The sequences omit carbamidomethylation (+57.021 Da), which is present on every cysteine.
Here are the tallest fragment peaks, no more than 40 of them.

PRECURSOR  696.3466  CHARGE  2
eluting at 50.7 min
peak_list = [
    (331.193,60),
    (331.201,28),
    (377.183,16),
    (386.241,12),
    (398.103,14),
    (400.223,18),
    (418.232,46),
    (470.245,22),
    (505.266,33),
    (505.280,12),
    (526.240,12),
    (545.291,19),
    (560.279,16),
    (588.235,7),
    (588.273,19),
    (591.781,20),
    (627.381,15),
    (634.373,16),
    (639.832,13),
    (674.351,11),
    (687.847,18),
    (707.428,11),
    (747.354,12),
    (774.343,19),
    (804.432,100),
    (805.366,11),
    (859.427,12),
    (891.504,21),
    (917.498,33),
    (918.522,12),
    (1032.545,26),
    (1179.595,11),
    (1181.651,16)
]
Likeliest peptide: DPFDLWLSSSPK
Estimated confidence: 0.99
Modified residues: none; Precursor mass error: +1.3 ppm; Matched intensity: 52%; Protein match: DNA topoisomerase 4 subunit B (parE, O54479); Residues: 415-426; Measured neutral mass: 1390.679 Da
Peak assignments:
y3 331.201
y4-H2O 400.223
y4 418.232
y5 505.266
a5 560.279
b5 588.273
precursor-NH3++ 687.847
b6 774.343
y7 804.432
y8 917.498
y9 1032.545
y10 1179.595

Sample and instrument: The sample was obtained from Caulobacter vibrioides NA1000. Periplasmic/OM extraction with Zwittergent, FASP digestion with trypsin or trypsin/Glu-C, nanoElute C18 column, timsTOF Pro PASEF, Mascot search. Proteins were proteolysed with trypsin. Note that the instrument was timsTOF Pro.